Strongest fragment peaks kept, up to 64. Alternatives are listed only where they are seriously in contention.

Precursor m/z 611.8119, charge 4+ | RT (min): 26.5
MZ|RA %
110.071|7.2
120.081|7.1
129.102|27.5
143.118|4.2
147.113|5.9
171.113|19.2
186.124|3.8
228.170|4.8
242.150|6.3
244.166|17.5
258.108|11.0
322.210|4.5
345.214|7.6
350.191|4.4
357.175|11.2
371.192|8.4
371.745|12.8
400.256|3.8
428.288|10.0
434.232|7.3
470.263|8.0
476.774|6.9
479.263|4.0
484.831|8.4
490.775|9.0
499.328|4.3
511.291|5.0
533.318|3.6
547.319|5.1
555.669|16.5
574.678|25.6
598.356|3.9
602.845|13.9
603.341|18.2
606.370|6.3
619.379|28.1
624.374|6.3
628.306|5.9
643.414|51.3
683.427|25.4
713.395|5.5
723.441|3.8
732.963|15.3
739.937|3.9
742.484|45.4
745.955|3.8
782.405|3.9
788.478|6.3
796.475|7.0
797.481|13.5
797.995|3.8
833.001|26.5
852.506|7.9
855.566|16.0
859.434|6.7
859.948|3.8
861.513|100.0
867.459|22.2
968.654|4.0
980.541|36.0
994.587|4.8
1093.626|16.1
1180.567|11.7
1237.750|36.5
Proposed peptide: VDGKNNVTVTVHPAVGDFDGFQK - 60% or none of these - 40%
Peaks accounted for: {"110.071": "imm(H)", "120.081": "imm(F)", "129.102": "y_1-18", "147.113": "y_1", "479.263": "y_4", "628.306": "b_6", "859.434": "y_16^2+", "1180.567": "y_11"}
Probably co-isolated: IGAEVKPGDILVGKITPK (3+), giving b_2 171.113, b_3 242.150, y_2 244.166, y_3 345.214, b_4 371.192, b_5 470.263, b_6 598.356, y_6 643.414, y_7 742.484, y_8 855.566, b_9 867.459, y_9 968.654, b_10 980.541, b_11 1093.626, y_12 1237.750

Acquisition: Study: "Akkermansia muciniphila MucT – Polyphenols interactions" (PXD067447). Biological source: Akkermansia muciniphila ATCC BAA-835. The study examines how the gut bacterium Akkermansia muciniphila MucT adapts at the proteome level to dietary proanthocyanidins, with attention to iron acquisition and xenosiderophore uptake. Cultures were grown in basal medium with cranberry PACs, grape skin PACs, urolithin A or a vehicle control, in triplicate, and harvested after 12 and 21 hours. Recorded for this sample: strain: MucT (ATCC BAA-835); material: cells; medium: basal medium; treatment: vehicle control; time: 12 h. Peptides were generated by digestion with trypsin. Fragmentation was carried out by HCD, with Orbitrap Exploris 480 as the instrument.